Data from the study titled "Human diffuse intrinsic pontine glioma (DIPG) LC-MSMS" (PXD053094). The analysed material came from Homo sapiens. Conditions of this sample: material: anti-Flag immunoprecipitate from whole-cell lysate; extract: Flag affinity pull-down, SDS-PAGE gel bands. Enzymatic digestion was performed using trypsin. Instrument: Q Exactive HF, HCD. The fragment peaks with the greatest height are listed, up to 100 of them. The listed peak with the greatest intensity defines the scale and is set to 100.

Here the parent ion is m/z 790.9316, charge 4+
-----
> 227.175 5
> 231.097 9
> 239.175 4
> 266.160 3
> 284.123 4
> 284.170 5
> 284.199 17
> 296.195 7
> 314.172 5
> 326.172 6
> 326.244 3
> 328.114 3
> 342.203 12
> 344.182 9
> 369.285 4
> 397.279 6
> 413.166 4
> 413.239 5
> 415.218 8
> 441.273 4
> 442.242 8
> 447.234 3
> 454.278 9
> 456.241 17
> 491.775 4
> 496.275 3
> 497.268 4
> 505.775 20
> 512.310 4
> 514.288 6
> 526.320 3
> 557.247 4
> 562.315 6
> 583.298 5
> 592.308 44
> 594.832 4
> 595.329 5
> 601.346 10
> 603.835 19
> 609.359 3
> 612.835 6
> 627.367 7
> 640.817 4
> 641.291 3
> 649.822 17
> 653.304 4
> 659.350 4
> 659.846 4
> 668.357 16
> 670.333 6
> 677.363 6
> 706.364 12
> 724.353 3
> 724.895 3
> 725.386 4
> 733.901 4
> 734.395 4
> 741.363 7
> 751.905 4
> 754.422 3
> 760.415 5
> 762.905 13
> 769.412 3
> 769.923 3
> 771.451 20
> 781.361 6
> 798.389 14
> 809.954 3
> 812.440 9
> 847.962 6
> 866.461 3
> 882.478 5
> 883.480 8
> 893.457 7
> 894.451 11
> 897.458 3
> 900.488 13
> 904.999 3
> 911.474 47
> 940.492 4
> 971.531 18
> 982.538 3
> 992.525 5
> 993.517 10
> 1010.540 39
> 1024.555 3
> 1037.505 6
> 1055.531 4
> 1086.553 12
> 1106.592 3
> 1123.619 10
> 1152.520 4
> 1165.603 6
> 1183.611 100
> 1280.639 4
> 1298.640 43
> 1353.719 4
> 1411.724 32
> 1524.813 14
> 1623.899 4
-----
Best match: QQHYLAGLVLTELAVILDPDAEGLFGLHK
Confidence: very strong
Molecular formula: C146H230N36O42 | Theoretical neutral mass: 3159.6968 Da | Error: +0.1 ppm | Bonds covered: 22 of 28 | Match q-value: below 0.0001 | Protein match: Dedicator of cytokinesis protein 7 (DOCK7, Q96N67) | Protein positions: 1182-1210 | Organism: Homo sapiens
What each peak is: 227.175 internal IL | 231.097 internal TE | 266.160 y2-H2O+ | 284.123 internal PDA | 284.170 y2+ | 284.199 internal LAV | 314.172 internal ELA | 326.172 internal LDP | 326.244 internal LVL | 328.114 internal DPD | 342.203 internal ILD | 344.182 internal LTE | 397.279 internal LAVI | 413.166 internal PDAE | 413.239 internal ELAV | 415.218 internal TELA | 441.273 internal VILD | 442.242 y8-NH3++ | 447.234 b8-H2O++ | 454.278 y4+ | 456.241 b8++ | 505.775 b9++ | 557.247 b4+ | 562.315 b10++ | 583.298 y11-H2O++ | 592.308 y11++ | 601.346 y5+ | 603.835 b11-H2O++ | 612.835 b11++ | 640.817 y12-H2O++ | 649.822 y12++ | 653.304 b5-NH3+ | 668.357 b12-H2O++ | 670.333 b5+ | 677.363 b12++ | 706.364 y13++ | 724.895 b13-H2O++ | 725.386 b13-NH3++ | 733.901 b13++ | 741.363 b6+ | 754.422 y7-NH3+ | 760.415 b14-H2O++ | 762.905 y14++ | 771.451 y7+ | 781.361 b7-NH3+ | 798.389 b7+ | 809.954 b15-H2O++ | 812.440 y15++ | 847.962 y16++ | 882.478 y8-H2O+ | 883.480 a8+ | 893.457 b8-H2O+ | 894.451 b8-NH3+ | 900.488 y8+ | 911.474 b8+ | 971.531 y9+ | 992.525 b9-H2O+ | 993.517 b9-NH3+ | 1010.540 b9+ | 1086.553 y10+ | 1106.592 b10-NH3+ | 1123.619 b10+ | 1165.603 y11-H2O+ | 1183.611 y11+ | 1280.639 y12-H2O+ | 1298.640 y12+ | 1353.719 b12+ | 1411.724 y13+ | 1524.813 y14+